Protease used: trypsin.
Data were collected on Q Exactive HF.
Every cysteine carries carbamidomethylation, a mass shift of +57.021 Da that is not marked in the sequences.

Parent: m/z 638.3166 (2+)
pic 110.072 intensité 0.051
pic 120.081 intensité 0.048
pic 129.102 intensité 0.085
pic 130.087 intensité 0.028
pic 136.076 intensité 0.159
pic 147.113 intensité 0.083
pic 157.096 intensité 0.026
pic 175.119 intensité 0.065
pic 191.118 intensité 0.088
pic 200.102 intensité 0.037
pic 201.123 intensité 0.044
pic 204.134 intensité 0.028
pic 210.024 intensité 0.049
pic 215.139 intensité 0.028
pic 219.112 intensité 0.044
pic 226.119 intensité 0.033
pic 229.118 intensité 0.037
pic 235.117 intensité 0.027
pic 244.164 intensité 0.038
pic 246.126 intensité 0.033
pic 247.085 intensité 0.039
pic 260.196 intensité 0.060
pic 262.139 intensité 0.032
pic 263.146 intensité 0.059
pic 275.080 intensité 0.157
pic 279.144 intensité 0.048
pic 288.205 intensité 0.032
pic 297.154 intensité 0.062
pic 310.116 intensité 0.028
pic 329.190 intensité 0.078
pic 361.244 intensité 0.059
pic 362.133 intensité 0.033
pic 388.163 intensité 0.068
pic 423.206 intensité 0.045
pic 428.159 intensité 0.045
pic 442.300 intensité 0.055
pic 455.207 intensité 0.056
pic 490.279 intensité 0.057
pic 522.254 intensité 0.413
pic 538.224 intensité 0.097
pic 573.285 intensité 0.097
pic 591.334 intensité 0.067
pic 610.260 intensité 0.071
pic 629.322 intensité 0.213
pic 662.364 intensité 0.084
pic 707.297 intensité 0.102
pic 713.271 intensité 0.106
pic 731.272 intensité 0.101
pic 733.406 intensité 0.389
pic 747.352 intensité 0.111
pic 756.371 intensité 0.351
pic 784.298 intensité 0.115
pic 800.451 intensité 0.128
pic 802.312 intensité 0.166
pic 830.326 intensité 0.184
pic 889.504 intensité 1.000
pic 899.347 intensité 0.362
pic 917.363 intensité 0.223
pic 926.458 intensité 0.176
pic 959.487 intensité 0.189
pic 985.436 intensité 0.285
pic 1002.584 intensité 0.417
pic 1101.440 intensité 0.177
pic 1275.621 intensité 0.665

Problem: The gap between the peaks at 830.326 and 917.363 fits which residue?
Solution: The spacing of 87.037 matches serine (S), whose residue mass is 87.032.

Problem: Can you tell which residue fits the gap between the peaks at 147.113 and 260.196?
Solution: The peaks are 113.083 apart, matching leucine or isoleucine (L/I) with residue mass 113.084.

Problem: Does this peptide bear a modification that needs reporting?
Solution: No, none to report.

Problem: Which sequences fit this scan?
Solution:
  HGDIDYESVIK (99%)

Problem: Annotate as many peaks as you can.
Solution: 110.07 = imm. H, 129.10 = y1-H2O, 130.09 = y1-NH3, 136.08 = imm. Y, 147.11 = y1, 260.20 = y2, 310.12 = b3, 538.22 = b5, 830.33 = b7, 899.35 = b8-H2O, 917.36 = b8, 1275.62 = p
Further peaks fit a co-eluting peptide: NCIGVAATETLK (2+), giving 275.08 = b2, 361.24 = y3, 388.16 = b3, 591.33 = y5, 733.41 = y7, 1002.58 = y10